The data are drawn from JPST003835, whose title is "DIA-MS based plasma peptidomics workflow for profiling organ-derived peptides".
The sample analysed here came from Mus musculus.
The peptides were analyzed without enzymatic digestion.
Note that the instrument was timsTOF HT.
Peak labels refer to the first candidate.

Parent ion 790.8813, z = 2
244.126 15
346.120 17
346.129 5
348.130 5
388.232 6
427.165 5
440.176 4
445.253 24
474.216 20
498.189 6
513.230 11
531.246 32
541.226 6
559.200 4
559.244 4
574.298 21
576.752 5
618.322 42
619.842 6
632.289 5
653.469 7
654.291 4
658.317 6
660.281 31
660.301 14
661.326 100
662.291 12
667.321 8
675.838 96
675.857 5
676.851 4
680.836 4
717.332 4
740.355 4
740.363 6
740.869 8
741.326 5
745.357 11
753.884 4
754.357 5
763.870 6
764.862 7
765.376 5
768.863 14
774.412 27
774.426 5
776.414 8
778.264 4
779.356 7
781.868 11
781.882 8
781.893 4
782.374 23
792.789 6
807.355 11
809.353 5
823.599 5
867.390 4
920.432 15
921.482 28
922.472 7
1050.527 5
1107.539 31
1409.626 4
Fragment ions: 346.120 -> b(3), 388.232 -> y(4), 445.253 -> y(5), 474.216 -> b(4), 513.230 -> b(5)-H2O, 531.246 -> b(5), 574.298 -> y(6), 618.322 -> y(12)²⁺, 632.289 -> a(6), 654.291 -> b(13)²⁺, 660.281 -> b(6), 661.326 -> y(7), 667.321 -> y(13)-NH3²⁺, 675.838 -> y(13)²⁺, 740.355 -> y(14)²⁺, 774.412 -> y(8), 779.356 -> a(7), 781.882 -> prec-H2O²⁺, 782.374 -> prec-NH3²⁺, 807.355 -> b(7), 920.432 -> b(8), 921.482 -> y(9), 1050.527 -> y(10), 1107.539 -> y(11)
Matches:
- TEDKGEFLSEGGGVR - 0.99
Precursor error: +0.1 ppm; Intensity explained: 69%; Bond coverage: 12 of 14; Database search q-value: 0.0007; From protein: Fibrinogen alpha chain (Fga, E9PV24); Protein positions: 22-36; Protein's organism: Mus musculus; Order taken from the database: V14-R15